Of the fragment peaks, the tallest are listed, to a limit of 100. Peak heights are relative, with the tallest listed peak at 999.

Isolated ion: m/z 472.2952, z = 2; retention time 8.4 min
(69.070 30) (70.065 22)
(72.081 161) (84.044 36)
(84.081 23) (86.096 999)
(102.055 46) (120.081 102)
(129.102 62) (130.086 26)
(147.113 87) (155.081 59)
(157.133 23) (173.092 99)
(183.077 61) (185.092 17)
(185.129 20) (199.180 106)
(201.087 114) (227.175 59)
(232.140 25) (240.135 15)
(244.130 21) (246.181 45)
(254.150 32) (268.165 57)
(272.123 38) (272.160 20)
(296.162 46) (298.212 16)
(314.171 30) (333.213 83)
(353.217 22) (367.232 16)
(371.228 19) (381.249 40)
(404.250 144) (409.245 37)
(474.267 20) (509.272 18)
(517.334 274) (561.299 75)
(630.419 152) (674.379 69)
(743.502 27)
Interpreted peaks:
imm L/I 86.096
y5 517.334
imm V 72.081
y6 630.419
y4 404.250
b2 201.087
II-CO internal 199.180
a2 173.092
y1 147.113
y3 333.213
y1-H2O 129.102
b2-H2O 183.077
II internal 227.175
a1 102.055
b3-H2O 296.162
y2 246.181
b4-H2O 409.245
imm E-H2O 84.044
LAS-H2O internal 254.150
b3 314.171
y7 743.502
y1-NH3 130.086
imm K-NH3 84.081
AI-CO internal 157.133
AI internal 185.129
LAS internal 272.160
LASV internal 371.228
AII internal 298.212
ID: EAIILASVK
Assignment confidence: 0.99
Lower-ranked matches: nothing close
Modified residues: none; Molecular formula: C43H78N10O13; Calculated monoisotopic mass: 942.5750 Da; Intensity explained: 82%; Bond coverage: 7 of 8; Measured neutral mass: 942.576 Da; Order not fixed by the main ion series: E1-A2
Likely co-fragmented peptide: DGVLSLEGR (2+), giving y2 232.140, b3 272.123, y4 474.267, y5 561.299, y6 674.379

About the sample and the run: Sample details: organism: Helicobacter pylori. Digestion: trypsin.